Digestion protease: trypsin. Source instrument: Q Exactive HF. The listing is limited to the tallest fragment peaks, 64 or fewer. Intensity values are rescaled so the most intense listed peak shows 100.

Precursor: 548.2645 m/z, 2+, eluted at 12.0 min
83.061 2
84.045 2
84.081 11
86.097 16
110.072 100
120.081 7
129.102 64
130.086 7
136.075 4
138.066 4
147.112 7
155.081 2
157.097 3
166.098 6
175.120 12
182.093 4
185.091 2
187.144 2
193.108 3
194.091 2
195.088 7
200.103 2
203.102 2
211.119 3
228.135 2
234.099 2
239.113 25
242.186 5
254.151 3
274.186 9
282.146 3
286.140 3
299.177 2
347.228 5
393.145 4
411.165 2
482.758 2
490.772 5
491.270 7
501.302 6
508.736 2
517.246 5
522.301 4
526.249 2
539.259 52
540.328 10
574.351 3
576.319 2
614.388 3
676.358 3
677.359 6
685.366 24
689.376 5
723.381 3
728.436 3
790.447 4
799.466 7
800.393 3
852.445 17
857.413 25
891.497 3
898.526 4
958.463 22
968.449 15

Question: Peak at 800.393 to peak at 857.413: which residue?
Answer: Subtraction gives 57.020, which matches the residue mass of glycine (G) (57.021).

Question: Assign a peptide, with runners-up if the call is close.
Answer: HTGDYSFLR, very high

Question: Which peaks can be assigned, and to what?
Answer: immonium L/I at 86.097 | immonium H at 110.072 | immonium F at 120.081 | immonium Y at 136.075 | y1 at 175.120 | a2 at 211.119 | b2 at 239.113 | b4 at 411.165 | y4 at 522.301 | p-H2O++ at 539.259 | y5 at 685.366 | y6 at 800.393 | y7 at 857.413 | y8 at 958.463

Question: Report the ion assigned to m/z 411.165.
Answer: The annotation at m/z 411.165 is b4, which stands for the first 4 residues (HTGD), charge 1+.

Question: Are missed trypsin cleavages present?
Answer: No, none.